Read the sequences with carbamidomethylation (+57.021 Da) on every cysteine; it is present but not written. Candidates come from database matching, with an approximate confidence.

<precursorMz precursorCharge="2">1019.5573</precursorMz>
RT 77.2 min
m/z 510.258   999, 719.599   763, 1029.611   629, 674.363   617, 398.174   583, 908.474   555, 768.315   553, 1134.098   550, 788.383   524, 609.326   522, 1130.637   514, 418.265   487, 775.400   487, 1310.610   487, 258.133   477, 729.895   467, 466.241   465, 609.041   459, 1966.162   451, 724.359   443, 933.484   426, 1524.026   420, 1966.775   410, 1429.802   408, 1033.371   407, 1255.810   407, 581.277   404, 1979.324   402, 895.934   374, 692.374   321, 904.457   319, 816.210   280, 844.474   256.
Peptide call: (+42.01)-DAPALVDLATGQEILATGIK
Confidence: very low, 35%
Measured neutral mass: 2037.100 Da
Fragment matches: 418.27: y4+; 1029.61: y10+; 1130.64: y11+ +T; 1429.80: y14+ +DLA; 510.26: b5+; 609.33: b6+ +V; 724.36: b7+ +D; 908.47: b9+ +LA

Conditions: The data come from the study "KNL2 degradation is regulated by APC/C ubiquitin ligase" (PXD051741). The sample analysed here came from Arabidopsis thaliana. GS-tagged KNL2 was affinity-purified on IgG magnetic beads from PSB-D cell extracts, separated by SDS-PAGE, and the gel lanes were sliced and digested in-gel with trypsin. Peptides were run on a C18 nanoLC coupled to a maXis plus UHR-QTOF with DDA and CID. Sample details: extract: IgG bead affinity purification, in-gel tryptic digest. The protease used was trypsin. MS used: maXis.